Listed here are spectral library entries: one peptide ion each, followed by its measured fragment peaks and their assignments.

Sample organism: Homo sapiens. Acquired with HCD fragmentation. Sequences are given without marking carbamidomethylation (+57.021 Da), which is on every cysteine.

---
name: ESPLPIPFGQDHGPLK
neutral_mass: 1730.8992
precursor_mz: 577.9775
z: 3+
ions:
  120.082: 4  # imm(F)
  126.056: 4
  129.103: 3  # y_1-H2O+
  130.087: 2  # y_1-NH3+
  136.076: 2
  147.114: 4  # y_1+
  171.077: 7
  175.120: 1
  183.150: 64  # int. PL-CO
  189.088: 6  # a_2+
  199.072: 7  # b_2-H2O+
  211.145: 27  # int. PL
  217.082: 4  # b_2+
  217.134: 8  # int. PF-CO
  233.166: 2
  245.092: 1
  245.130: 4  # int. PF
  250.120: 2
  268.131: 1
  272.174: 2
  278.115: 11
  284.010: 2
  296.126: 27  # b_3-H2O+
  308.199: 4  # int. PLP
  329.195: 2
  355.072: 5
  357.252: 2  # y_3+
  381.215: 5
  393.288: 2
  409.211: 4  # b_4-H2O+
  414.273: 4  # y_4+
  421.283: 3  # int. PLPI
  426.224: 2  # y_8++
  430.209: 1  # int. PFGQ
  435.905: 3
  454.974: 2
  496.992: 2
  499.760: 5  # y_9++
  539.278: 7  # y_10-H2O++
  545.237: 4  # int. PFGQD
  548.285: 100  # y_10++
  551.333: 11  # y_5+
  564.353: 2
  604.828: 6  # y_11++
  653.355: 15  # y_12++
  666.358: 3  # y_6+
  682.303: 3
  684.408: 2
  709.893: 3  # y_13++
  739.322: 3
  758.423: 2  # y_14++
  794.414: 1  # y_7+
  833.430: 2  # y_8-H2O+
  851.440: 15  # y_8+
  893.506: 2
  910.533: 1
  949.456: 5
  967.467: 2
  998.507: 6  # y_9+
  1028.347: 2
  1077.554: 4  # y_10-H2O+
  1078.544: 2  # y_10-NH3+
  1095.564: 42  # y_10+
  1305.696: 3  # y_12+
Reliability: secure